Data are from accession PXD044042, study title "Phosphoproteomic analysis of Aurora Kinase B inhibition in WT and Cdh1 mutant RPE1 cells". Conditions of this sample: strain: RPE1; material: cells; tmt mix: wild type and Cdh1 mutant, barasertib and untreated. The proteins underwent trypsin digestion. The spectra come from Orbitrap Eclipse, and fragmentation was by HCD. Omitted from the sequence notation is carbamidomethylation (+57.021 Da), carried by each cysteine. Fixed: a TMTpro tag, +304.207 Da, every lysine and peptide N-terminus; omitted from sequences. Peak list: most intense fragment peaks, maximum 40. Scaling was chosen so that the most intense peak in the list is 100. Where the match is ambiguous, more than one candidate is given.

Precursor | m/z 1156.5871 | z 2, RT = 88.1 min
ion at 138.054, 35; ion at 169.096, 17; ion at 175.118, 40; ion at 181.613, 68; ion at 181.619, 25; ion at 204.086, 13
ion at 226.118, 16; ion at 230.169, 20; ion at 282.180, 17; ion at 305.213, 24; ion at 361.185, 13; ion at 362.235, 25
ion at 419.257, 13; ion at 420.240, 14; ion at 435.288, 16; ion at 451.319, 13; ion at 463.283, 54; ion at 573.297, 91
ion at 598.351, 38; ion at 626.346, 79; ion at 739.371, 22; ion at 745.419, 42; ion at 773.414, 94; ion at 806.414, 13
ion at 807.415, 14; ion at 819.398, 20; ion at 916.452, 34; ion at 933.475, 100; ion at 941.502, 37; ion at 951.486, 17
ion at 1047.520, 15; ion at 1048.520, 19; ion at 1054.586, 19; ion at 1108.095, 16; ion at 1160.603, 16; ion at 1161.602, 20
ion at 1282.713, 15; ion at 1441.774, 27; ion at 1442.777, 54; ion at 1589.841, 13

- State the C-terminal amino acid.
  Arginine [R].

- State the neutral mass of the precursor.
  Evaluating 2 × (m/z − 1.00728) gives 2311.160 Da.

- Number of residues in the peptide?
  It has 18 residues.

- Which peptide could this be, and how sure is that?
  GTYFPAILNPPPS[Phospho]PATER
How sure: confident

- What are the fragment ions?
  169.10 (int. PA), 175.12 (y(1)), 282.18 (int. PAI), 305.21 (tag ion), 362.24 (b(1)), 435.29 (a(2)), 463.28 (b(2)), 573.30 (y(5)), 598.35 (a(3)), 626.35 (b(3)), 739.37 (y(7)-H3PO4), 745.42 (a(4)), 773.41 (b(4)), 933.48 (y(9)-H3PO4), 941.50 (b(6)), 1047.52 (y(10)-H3PO4), 1048.52 (y(10)-H3PO4 13C), 1054.59 (b(7)), 1160.60 (y(11)-H3PO4), 1161.60 (y(11)-H3PO4 13C), 1441.77 (y(14)-H3PO4)